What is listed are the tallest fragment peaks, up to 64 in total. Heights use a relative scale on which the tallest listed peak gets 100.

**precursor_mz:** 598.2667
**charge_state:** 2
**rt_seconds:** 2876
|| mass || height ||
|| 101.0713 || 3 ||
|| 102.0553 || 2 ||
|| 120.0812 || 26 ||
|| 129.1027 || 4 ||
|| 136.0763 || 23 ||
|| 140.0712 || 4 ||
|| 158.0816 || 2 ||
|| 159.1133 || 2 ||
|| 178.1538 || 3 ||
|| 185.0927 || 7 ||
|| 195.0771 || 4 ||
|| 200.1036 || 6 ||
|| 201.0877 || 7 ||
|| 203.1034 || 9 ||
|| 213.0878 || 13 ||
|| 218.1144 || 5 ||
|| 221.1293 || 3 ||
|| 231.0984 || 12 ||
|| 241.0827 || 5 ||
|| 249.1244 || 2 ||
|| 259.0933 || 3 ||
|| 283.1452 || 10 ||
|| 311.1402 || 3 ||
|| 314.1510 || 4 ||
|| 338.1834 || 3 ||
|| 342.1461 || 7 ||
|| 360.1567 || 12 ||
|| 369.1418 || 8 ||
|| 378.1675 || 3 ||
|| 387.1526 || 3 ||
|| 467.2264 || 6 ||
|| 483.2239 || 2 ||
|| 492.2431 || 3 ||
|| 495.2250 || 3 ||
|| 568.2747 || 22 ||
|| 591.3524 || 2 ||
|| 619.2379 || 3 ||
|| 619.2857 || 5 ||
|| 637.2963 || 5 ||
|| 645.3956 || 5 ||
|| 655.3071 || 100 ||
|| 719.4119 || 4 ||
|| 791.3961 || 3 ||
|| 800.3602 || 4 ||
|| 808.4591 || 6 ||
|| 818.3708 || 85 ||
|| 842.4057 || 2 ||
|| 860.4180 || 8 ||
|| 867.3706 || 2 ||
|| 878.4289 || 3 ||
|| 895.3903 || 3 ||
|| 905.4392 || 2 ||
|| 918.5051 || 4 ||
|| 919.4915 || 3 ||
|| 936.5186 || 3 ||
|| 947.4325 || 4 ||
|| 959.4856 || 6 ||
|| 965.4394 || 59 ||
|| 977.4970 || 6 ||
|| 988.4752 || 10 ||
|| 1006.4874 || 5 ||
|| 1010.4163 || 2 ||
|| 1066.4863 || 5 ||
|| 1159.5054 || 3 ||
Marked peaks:
mz,ion
338.18,y2
467.23,y3
568.27,y4
655.31,y5
818.37,y6
965.44,y7
483.22,y7²⁺
1066.49,y8
231.10,b2
378.17,b3
637.30,y5-H2O
800.36,y6-H2O
947.43,y7-H2O
213.09,b2-H2O
360.16,b3-H2O
102.06,a1
203.10,a2
221.13,int. TF-CO
249.12,int. TF
283.15,int. FY-CO
311.14,int. FY
120.08,immonium F
136.08,immonium Y
Top hit: ETFYSTERY [0.99]
Elemental formula: C54H74N12O19
Share of listed intensity explained: 71%
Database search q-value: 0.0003
Protein match: Kelch-like protein 15 (KLHL15, Q96M94)
Probably mixed in: EEQYSKLVQA (2+), giving y2 218.11, b2 259.09, b3 387.15, y6 645.40, y7 808.46, b7 878.43, y8 936.52, b8 977.50

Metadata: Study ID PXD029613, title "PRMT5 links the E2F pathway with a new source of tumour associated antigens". The sample was taken from Homo sapiens. Conditions of this sample: strain: HCT116; material: colon cancer cells. No digest: the peptides were measured without adding a protease. MS/MS acquired on Orbitrap Fusion Lumos.